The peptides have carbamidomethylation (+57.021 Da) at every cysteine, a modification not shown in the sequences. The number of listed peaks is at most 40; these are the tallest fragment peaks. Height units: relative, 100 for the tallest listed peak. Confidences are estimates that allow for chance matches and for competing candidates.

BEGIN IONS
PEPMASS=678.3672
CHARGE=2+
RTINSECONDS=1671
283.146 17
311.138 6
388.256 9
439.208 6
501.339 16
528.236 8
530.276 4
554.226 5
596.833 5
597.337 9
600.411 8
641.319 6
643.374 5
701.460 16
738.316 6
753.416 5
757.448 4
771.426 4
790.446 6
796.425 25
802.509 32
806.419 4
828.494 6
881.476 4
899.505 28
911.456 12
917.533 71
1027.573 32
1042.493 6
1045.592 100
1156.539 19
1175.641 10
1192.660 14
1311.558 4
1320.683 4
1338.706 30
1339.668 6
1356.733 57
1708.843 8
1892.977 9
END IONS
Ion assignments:
m/z 388.256: y3 +LQK
m/z 501.339: y4 +L
m/z 600.411: y5 +V
m/z 701.460: y6 +T
m/z 802.509: y7 +T
m/z 917.533: y8 +D
m/z 1045.592: y9 +Q
m/z 1192.660: y10 +F
m/z 596.833: y10(2+)
m/z 311.138: b2 +YF
m/z 554.226: b4 +QD
m/z 1027.573: y9-18
m/z 1175.641: y10-17
m/z 738.316: b6-18
m/z 283.146: a2
Possible peptides: {"YFQDTTVLLQK": "99%"}
PTMs: none | Precursor mass error: +4.8 ppm | Bond coverage: 8 of 10 | Neutral mass: 1354.720 Da

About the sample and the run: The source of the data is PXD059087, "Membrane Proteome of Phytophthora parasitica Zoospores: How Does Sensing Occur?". Species sampled: Phytophthora nicotianae. The peptides come from proteins digested with trypsin. Instrument = timsTOF Pro.